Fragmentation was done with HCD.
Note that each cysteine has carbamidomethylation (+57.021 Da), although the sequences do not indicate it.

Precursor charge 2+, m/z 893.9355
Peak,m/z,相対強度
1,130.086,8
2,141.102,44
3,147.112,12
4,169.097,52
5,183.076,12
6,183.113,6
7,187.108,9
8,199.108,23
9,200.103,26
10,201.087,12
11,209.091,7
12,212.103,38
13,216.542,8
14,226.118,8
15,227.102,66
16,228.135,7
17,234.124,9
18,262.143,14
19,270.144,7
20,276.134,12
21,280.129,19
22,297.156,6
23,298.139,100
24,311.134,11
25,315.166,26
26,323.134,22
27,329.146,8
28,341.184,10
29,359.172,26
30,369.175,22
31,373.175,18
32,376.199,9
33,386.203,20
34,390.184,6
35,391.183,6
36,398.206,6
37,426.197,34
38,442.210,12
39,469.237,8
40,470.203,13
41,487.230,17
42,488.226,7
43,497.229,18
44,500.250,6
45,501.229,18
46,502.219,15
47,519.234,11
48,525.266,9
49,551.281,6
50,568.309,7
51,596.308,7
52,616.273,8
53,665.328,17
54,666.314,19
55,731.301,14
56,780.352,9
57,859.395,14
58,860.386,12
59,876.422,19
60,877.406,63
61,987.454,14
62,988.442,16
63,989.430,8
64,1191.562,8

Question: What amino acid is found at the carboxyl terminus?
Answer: K = lysine.

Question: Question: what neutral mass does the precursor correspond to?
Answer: 1785.856 Da, the result of (m/z minus 1.00728) times 2.

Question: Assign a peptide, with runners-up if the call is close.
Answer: APEAQVSVQPNFQQ(+0.98)DK
Certainty: firm

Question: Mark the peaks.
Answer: 130.086 (y1-17), 141.102 (a2), 147.112 (y1), 169.097 (b2), 183.076 (int EA-18), 187.108 (int VS), 199.108 (int PE-28), 200.103 (int AQ), 201.087 (int EA), 209.091 (int PE-18), 212.103 (int PN), 226.118 (int QP), 227.102 (int PE), 228.135 (int QV), 262.143 (y2), 270.144 (a3), 276.134 (int FQ), 280.129 (b3-18), 297.156 (int QVS-18), 298.139 (b3), 311.134 (int EAQ-18), 315.166 (int QVS), 329.146 (int EAQ), 341.184 (a4), 359.172 (int PNF), 369.175 (b4), 373.175 (y3-18), 386.203 (int AQVS), 391.183 (y3), 426.197 (int PEAQ), 469.237 (a5), 487.230 (int QPNF), 497.229 (b5), 501.229 (y4-18), 502.219 (y4-17), 519.234 (y4), 525.266 (int PEAQV), 568.309 (a6), 596.308 (b6), 616.273 (int PNFQQ(+0.98)), 665.328 (b7-18), 666.314 (y5), 731.301 (int PNFQQ(+0.98)D), 780.352 (y6), 859.395 (y7-18), 860.386 (y7-17), 877.406 (y7), 987.454 (y8-18), 988.442 (y8-17), 1191.562 (y10)

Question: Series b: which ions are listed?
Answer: b2, b3, b4, b5 and b6.